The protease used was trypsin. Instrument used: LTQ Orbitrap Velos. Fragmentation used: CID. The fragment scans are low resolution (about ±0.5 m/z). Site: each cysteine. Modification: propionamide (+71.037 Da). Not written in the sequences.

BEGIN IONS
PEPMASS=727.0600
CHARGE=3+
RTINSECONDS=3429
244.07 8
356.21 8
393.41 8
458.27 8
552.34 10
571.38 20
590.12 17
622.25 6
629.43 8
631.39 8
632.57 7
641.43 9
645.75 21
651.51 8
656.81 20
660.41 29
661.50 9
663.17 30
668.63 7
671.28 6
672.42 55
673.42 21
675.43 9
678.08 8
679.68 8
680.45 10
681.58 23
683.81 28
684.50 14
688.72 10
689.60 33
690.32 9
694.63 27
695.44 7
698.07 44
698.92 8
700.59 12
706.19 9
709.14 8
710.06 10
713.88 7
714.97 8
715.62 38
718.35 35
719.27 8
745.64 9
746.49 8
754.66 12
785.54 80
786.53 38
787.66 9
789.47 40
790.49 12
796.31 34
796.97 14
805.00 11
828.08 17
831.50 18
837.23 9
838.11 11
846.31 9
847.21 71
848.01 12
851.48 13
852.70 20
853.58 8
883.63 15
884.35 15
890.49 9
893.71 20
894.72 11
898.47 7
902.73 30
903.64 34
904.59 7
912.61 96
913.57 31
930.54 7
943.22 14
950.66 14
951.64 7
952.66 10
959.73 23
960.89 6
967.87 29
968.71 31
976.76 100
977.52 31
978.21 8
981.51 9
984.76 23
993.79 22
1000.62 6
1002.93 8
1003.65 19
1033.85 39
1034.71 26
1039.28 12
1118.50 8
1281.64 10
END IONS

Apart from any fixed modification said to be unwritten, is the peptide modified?
No, nothing to report.

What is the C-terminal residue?
That is lysine (K).

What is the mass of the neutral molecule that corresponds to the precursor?
Computed: 2178.158 Da. Method: (m/z − 1.00728) × 3.

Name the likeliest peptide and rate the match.
INQMTTEYKDGILTITIPK (confidence 99%)

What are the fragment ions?
y2 +PK: 244.07
y4 +TI: 458.27
y5 +I: 571.38
y6 +T: 672.42
y7 +L: 785.54
y7²⁺: 393.41
y8 +I: 898.47
y12²⁺: 681.58
y15²⁺ +TTE: 847.21
y16²⁺ +M: 912.61
y17²⁺ +Q: 976.76
y17³⁺: 651.51
y18²⁺ +N: 1033.85
b3 +INQ: 356.21
b8: 981.51
b11 +KDG: 1281.64
b11²⁺: 641.43
b12²⁺ +I: 698.07
b13²⁺ +L: 754.66
b14²⁺ +T: 805.00
b17²⁺ +ITI: 968.71
b6-H2O: 671.28
b15-H2O²⁺: 852.70
b17-H2O²⁺: 959.73
y18³⁺ or b6: 689.60
y6 isotope: 673.42
y7 isotope: 786.53

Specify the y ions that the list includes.
y2, y4, y5, y6, y7, y8, y12, y15, y16, y17 and y18.

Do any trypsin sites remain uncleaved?
After K9; 1 in total.